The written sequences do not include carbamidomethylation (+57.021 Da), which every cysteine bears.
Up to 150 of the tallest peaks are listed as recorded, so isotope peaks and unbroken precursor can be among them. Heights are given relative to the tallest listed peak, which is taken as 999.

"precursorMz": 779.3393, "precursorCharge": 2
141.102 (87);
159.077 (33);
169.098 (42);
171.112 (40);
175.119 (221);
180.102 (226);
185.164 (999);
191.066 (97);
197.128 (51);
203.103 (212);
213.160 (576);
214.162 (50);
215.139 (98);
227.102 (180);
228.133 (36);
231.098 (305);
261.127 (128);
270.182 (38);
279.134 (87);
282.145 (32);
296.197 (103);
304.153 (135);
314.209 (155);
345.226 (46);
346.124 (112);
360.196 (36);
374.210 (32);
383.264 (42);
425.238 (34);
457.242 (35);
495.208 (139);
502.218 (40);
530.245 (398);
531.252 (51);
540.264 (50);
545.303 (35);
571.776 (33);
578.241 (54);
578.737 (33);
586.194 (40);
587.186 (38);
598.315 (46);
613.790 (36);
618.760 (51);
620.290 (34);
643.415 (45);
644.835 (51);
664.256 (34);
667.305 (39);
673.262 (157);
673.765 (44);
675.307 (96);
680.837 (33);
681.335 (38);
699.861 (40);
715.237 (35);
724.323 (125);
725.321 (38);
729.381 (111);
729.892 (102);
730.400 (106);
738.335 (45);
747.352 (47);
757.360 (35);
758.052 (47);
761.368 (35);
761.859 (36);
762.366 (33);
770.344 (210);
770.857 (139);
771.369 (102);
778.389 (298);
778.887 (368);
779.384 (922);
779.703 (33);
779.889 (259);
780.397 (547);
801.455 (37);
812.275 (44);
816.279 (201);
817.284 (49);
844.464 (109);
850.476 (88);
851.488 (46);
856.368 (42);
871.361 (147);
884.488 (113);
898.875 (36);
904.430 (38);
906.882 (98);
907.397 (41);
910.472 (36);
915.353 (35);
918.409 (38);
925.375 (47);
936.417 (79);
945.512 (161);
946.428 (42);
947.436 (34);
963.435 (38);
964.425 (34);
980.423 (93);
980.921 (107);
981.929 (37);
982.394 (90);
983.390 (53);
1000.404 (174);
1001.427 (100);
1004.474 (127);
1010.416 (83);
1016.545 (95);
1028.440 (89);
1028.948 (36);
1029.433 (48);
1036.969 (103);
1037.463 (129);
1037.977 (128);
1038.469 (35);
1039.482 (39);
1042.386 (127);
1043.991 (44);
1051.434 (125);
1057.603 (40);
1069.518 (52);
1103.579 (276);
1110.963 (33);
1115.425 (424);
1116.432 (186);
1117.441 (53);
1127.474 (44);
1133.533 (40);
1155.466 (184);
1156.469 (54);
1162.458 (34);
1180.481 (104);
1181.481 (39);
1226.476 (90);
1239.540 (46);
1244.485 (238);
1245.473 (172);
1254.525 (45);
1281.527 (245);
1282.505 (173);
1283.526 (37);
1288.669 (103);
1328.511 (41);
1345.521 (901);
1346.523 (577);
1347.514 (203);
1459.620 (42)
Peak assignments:
* 191.066 = y2
* 304.153 = y3
* 530.245 = y5
* 667.305 = y6
* 724.323 = y7
* 871.361 = y8
* 1000.404 = y9
* 1115.425 = y10
* 1244.485 = y11
* 1345.521 = y12
* 673.262 = y12^2+
* 213.160 = b2
* 314.209 = b3
* 1028.440 = b9
* 1254.525 = b11
* 982.394 = y9-18
* 1051.434 = y10-64
* 1180.481 = y11-64
* 1226.476 = y11-18
* 1281.527 = y12-64
* 664.256 = y12-18^2+
* 296.197 = b3-18
* 425.238 = b4-18
* 540.264 = b5-18
* 1010.416 = b9-18
* 618.760 = b11-18^2+
* 675.307 = b12-18^2+
* 185.164 = a2
* 770.344 = prec-18^2+
* 171.112 = internal IG
* 197.128 = internal LT-18
* 203.103 = internal TE-28
* 215.139 = internal LT
* 227.102 = internal PE
* 231.098 = internal TE
* 346.124 = internal TED
* 214.162 = b2 isotope
* 531.252 = y5 isotope
* 673.765 = y12^2+ isotope
* 725.321 = y7 isotope
* 983.390 = y9-18 isotope
* 1116.432 = y10 isotope
* 1117.441 = y10 2nd isotope
* 1181.481 = y11-64 isotope
* 1346.523 = y12 isotope
Possible sequences:
1) VLTEDEM[Oxidation]GHPEIGD [99%]
Elemental formula: C64H100N16O27S; Bonds covered: 10 of 13; Observed mass: 1556.664 Da

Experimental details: Origin (species): Homo sapiens. Dissociation method: HCD.